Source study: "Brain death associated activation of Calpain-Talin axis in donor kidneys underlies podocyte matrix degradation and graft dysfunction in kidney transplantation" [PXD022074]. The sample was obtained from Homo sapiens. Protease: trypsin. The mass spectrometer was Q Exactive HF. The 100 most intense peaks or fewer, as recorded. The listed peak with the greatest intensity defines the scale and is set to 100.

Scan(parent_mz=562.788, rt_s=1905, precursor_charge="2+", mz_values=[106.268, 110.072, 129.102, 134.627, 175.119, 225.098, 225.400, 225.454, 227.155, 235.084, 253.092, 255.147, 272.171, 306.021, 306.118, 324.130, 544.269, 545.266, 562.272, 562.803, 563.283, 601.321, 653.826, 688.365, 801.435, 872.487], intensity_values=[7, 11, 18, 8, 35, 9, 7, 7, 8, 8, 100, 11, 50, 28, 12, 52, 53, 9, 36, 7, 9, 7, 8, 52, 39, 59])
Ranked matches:
* DHAISLSEPR, 0.99
Calculated mass: 1123.5622 Da
Intensity explained: 68%
Cleavages seen: 6 of 9
Observed mass: 1123.561 Da
Stretches of unproven order: D1-H2, L6-E8
Annotation: y1 = 175.119 | y2 = 272.171 | y5 = 601.321 | y6 = 688.365 | y7 = 801.435 | y8 = 872.487 | b2 = 253.092 | b3 = 324.130 | y2-NH3 = 255.147 | b2-H2O = 235.084 | b3-H2O = 306.118 | a2 = 225.098 | immonium H = 110.072